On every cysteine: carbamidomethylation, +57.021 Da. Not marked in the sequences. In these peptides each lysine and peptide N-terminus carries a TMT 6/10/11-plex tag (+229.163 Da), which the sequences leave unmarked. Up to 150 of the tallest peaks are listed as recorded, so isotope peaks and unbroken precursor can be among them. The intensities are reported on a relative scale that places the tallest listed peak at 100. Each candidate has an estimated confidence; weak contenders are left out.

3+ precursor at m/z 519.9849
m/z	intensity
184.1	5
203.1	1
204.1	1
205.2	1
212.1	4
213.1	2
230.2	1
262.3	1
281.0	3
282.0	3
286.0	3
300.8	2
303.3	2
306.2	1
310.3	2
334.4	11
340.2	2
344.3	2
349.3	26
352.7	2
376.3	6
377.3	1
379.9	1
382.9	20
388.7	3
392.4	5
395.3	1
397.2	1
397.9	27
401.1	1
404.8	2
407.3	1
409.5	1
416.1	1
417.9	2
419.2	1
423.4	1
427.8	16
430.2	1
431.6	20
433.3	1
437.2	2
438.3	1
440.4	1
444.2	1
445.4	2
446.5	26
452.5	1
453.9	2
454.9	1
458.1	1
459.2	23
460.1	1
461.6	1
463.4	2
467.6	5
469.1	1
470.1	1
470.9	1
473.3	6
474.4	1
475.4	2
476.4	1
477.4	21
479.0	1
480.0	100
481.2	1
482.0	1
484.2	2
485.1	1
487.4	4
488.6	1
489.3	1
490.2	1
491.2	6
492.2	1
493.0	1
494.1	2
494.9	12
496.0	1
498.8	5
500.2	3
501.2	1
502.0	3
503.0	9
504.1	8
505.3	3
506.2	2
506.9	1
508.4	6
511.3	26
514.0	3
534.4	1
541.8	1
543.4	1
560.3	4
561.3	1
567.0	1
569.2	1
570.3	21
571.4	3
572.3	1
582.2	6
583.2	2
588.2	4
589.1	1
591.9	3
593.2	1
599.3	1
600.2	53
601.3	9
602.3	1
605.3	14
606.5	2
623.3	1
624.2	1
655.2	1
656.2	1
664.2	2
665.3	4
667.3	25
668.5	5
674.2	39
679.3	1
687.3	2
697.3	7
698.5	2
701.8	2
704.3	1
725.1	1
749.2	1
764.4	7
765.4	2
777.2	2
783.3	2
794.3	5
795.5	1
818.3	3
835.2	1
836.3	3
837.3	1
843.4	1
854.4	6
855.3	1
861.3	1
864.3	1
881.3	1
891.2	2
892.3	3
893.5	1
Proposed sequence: QELPPPPPPK
Confidence in the match: very strong, 99%
Modified residues: only the fixed ones | Formula: C68[13C]8H122N14[15N]2O18 | Cleavages seen: 7 of 9 | From protein: Utrophin (UTRN, P46939) | Location: 669-678 | Order not fixed by the main ion series: Q1-L3
Labelled peaks: 334.4 is y4++, 349.3 is b4++, 376.3 is y1, 377.3 is y1 M+1, 382.9 is y5++, 397.9 is b5++, 431.6 is y6++, 446.5 is b6++, 459.2 is a2, 473.3 is y2, 474.4 is y2 M+1, 480.0 is y7++, 494.9 is b7++, 570.3 is y3, 571.4 is y3 M+1, 600.2 is b3, 601.3 is b3 M+1, 667.3 is y4, 668.5 is y4 M+1, 697.3 is b4, 698.5 is b4 M+1, 764.4 is y5, 765.4 is y5 M+1, 794.3 is b5, 795.5 is b5 M+1

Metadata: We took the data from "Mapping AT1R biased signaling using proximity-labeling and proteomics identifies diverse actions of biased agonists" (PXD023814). The sample was obtained from Homo sapiens. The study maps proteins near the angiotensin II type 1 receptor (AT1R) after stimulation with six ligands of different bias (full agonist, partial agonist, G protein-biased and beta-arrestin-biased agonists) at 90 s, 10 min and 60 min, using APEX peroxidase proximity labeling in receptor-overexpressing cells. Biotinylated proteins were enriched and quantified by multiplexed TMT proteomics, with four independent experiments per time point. The sample: material: cells (streptavidin-enriched proximity-labeled proteins); genotype: doxycycline-inducible AT1R-APEX overexpression; extract: biotin-streptavidin enrichment; method: TMT multiplexed labeling, Orbitrap. Proteins were cut into peptides with trypsin. The technique used to fragment the peptides was CID. Fragment masses are of low resolution, good to about 0.5 m/z.